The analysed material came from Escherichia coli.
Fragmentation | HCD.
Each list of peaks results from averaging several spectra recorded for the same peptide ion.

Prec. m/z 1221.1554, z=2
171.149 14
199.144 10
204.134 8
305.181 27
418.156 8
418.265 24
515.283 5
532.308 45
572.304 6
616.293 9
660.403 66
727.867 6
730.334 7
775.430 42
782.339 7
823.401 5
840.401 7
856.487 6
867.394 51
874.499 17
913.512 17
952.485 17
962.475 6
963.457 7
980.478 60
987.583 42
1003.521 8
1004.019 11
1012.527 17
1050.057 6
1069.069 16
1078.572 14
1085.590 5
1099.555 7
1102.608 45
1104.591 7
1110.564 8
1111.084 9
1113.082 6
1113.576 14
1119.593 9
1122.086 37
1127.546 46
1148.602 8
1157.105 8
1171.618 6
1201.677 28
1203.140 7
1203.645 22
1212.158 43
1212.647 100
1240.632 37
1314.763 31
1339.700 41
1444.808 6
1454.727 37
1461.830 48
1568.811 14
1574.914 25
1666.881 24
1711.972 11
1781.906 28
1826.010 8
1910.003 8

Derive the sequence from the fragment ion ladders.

Given a precursor m/z of 1221.1554 and a charge of 2+, the neutral mass equals 2440.296 Da.

The y series goes from the C-terminus, and its starting value is water plus a proton (19.018):
y2 204.134: +185.116 = a gap that could be G + K
y3 305.181: +101.047 = T
y4 418.265: +113.084 = L/I
y5 532.308: +114.043 = N
y6 660.403: +128.095 = K
y7 775.430: +115.027 = D
y8 874.499: +99.069 = V
y9 987.583: +113.084 = L/I
y10 1102.608: +115.025 = D
y11 1201.677: +99.069 = V
y12 1314.763: +113.086 = L/I
y13 1461.830: +147.067 = F
y14 1574.914: +113.084 = L/I
y15 1711.972: +137.058 = H
y16 1826.010: +114.038 = N
From the last y ion to the intact peptide (MH+): 615.29 = a gap, left open

Here is the b series, read from the N-terminus and starting from a proton (1.007):
b2 199.144: +198.137 = possibly V + V
b? 616.293: +417.149 = a gap, left open
b? 730.334: +114.041 = N
b? 867.394: +137.060 = H
b? 980.478: +113.084 = L/I
b? 1127.546: +147.068 = F
b? 1240.632: +113.086 = L/I
b? 1339.700: +99.068 = V
b? 1454.727: +115.027 = D
b? 1666.881: +212.154 = a gap that could be L/I + V
b? 1781.906: +115.025 = D
b? 1910.003: +128.097 = K

Partial sequence: <198.137><417.149>NHLFLVDLVDKNLT<185.116>. Each L may be isoleucine.

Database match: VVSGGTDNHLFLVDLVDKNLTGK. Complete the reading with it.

198.137: VV, 198.137 by calculation
417.149: SGGTD, 417.150 by calculation
185.116: GK, 185.116 by calculation
The whole peptide comes to 2440.296 Da, against 2440.296 measured.

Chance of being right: 99%
Ions assigned:
m/z 171.149: a2
m/z 199.144: b2
m/z 204.134: y2
m/z 305.181: y3
m/z 418.265: y4
m/z 515.283: y5-NH3
m/z 532.308: y5
m/z 616.293: b7
m/z 660.403: y6
m/z 727.867: b14++
m/z 730.334: b8
m/z 775.430: y7
m/z 856.487: y15++
m/z 867.394: b9
m/z 874.499: y8
m/z 913.512: y16++
m/z 952.485: a10
m/z 962.475: b10-H2O
m/z 963.457: b10-NH3
m/z 980.478: b10
m/z 987.583: y9
m/z 1003.521: b19-H2O++
m/z 1004.019: b19-NH3++
m/z 1012.527: b19++
m/z 1050.057: y19++
m/z 1069.069: b20++
m/z 1078.572: y20++
m/z 1085.590: y10-NH3
m/z 1099.555: a11
m/z 1102.608: y10
m/z 1111.084: b21-NH3++
m/z 1113.082: y21-H2O++
m/z 1113.576: y21-NH3++
m/z 1119.593: b21++
m/z 1122.086: y21++
m/z 1127.546: b11
m/z 1171.618: y22++
m/z 1201.677: y11
m/z 1212.158: parent-H2O++
m/z 1212.647: parent-NH3++
m/z 1240.632: b12
m/z 1314.763: y12
m/z 1339.700: b13
m/z 1444.808: y13-NH3
m/z 1454.727: b14
m/z 1461.830: y13
m/z 1574.914: y14
m/z 1666.881: b16
m/z 1711.972: y15
m/z 1781.906: b17
m/z 1826.010: y16
m/z 1910.003: b18